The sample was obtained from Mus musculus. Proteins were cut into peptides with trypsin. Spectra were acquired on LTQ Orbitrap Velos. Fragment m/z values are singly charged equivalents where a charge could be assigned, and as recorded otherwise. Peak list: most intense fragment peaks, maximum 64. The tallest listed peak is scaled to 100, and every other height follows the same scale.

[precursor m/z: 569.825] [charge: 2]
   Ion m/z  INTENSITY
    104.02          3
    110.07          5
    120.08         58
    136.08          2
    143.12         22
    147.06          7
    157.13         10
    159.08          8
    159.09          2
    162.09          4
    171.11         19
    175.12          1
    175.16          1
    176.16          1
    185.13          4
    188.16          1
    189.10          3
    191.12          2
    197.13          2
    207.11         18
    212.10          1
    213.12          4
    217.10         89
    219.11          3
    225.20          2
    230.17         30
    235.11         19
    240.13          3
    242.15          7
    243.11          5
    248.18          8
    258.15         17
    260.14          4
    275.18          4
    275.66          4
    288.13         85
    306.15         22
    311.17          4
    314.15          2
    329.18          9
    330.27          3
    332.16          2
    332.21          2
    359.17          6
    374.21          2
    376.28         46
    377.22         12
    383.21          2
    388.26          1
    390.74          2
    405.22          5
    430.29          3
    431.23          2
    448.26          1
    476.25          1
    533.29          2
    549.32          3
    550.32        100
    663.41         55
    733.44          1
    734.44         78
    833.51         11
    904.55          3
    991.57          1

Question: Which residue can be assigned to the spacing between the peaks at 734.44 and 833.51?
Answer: The gap comes to 99.07. The residue that fits is valine (V), residue mass 99.07.

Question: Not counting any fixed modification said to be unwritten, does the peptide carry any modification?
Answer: Yes. The peptide carries the following: propionamide on C7 and a TMT 6/10/11-plex tag on K8.

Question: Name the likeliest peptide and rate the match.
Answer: FSAVALC[Propionamide]K[TMT6plex]
How sure: 90%

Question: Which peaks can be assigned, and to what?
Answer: 120.08 imm F; 143.12 int. AV-CO; 157.13 int. AL-CO; 159.08 int. SA; 171.11 int. AV; 185.13 int. AL; 207.11 a2; 217.10 b2-H2O; 230.17 whole tag; 235.11 b2; 240.13 int. SAV-H2O; 242.15 int. AVA; 258.15 int. SAV; 288.13 b3-H2O; 306.15 b3; 329.18 int. SAVA; 359.17 int. ALC[Propionamide]; 376.28 y1; 377.22 a4; 405.22 b4; 448.26 a5; 476.25 b5; 533.29 y2-NH3; 550.32 y2; 663.41 y3; 734.44 y4; 833.51 y5; 904.55 y6